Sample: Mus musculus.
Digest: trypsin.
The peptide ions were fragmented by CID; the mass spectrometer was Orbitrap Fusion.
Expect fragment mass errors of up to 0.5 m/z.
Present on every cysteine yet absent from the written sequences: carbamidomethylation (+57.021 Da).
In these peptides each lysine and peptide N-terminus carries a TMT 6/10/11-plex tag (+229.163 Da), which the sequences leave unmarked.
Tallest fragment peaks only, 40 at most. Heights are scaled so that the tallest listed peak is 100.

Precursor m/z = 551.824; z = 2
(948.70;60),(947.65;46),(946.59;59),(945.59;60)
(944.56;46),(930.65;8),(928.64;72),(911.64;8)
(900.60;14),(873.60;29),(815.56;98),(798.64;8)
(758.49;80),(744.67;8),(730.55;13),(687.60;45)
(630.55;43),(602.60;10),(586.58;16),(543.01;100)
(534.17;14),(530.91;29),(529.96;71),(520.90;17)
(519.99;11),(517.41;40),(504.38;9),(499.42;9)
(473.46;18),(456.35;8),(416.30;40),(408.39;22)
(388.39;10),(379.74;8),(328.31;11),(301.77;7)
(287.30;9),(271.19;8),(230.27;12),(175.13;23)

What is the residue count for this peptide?
A total of 8 residues.

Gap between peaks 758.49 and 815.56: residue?
The step is 57.07; glycine (G) has residue mass 57.02 and matches it.

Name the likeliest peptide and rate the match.
GETLQGLR [99%]

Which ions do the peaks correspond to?
  175.13 y1
  271.19 y2-NH3
  287.30 b1
  328.31 y3-NH3
  388.39 a2
  416.30 b2
  456.35 y4-NH3
  473.46 y4
  499.42 b3-H2O
  517.41 b3
  543.01 precursor-H2O^2
  586.58 y5
  630.55 b4
  687.60 y6
  730.55 a5
  758.49 b5
  815.56 b6
  900.60 a7
  911.64 b7-NH3
  928.64 b7

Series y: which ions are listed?
y1, y4, y5 and y6.

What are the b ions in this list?
b1, b2, b3, b4, b5, b6 and b7.